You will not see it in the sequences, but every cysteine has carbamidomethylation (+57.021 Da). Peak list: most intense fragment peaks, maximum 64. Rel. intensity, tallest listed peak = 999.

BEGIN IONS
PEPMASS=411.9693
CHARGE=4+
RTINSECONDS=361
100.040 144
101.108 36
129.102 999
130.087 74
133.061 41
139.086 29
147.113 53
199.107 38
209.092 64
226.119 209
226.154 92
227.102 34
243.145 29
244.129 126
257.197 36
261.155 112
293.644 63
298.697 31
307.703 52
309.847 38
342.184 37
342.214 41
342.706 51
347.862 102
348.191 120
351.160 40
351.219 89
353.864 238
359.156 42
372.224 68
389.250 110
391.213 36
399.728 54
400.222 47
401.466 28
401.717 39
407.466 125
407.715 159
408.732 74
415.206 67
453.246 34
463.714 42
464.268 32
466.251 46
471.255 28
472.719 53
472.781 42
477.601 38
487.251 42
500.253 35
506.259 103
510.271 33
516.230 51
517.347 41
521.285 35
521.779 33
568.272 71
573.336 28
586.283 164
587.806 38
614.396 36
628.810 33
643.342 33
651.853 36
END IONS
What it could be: {"[Acetyl]-GDKKDDKDSPKKNK": 0.99}
Formula: C68H117N21O26
Explained intensity: 79%
Bonds covered: 13 of 13
Protein match: Sodium/potassium-transporting ATPase subunit alpha-3 (ATP1A3, P13637)
Protein's organism: Homo sapiens
Interpreted peaks: 100.040 = b1+; 101.108 = imm(K); 129.102 = y1-H2O+; 130.087 = y1-NH3+; 147.113 = y1+; 226.154 = internal PK; 243.145 = y2-H2O+; 244.129 = y2-NH3+; 257.197 = internal KK; 261.155 = y2+; 293.644 = b5++; 307.703 = y5++; 342.214 = y6-H2O++; 342.706 = y6-NH3++; 351.160 = b6++; 351.219 = y6++; 353.864 = y9+++; 359.156 = internal KDD; 372.224 = y3-NH3+; 389.250 = y3+; 399.728 = y7-H2O++; 400.222 = y7-NH3++; 407.466 = parent-H2O++++; 407.715 = parent-NH3++++; 408.732 = y7++; 415.206 = b7++; 453.246 = b4-H2O+; 463.714 = b8-H2O++; 464.268 = y8-NH3++; 471.255 = b4+; 472.719 = b8++; 472.781 = y8++; 477.601 = y12+++; 487.251 = internal DKKD; 500.253 = b13+++; 516.230 = b9++; 517.347 = y4+; 521.285 = y9-H2O++; 521.779 = y9-NH3++; 568.272 = b5-H2O+; 586.283 = b5+; 587.806 = y10++; 614.396 = y5+; 628.810 = b11++; 643.342 = y11-NH3++; 651.853 = y11++

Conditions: Origin (species): Homo sapiens. The sample: material: ejaculated spermatozoa. Proteins were subjected to digestion with trypsin. The peptide ions were fragmented by HCD.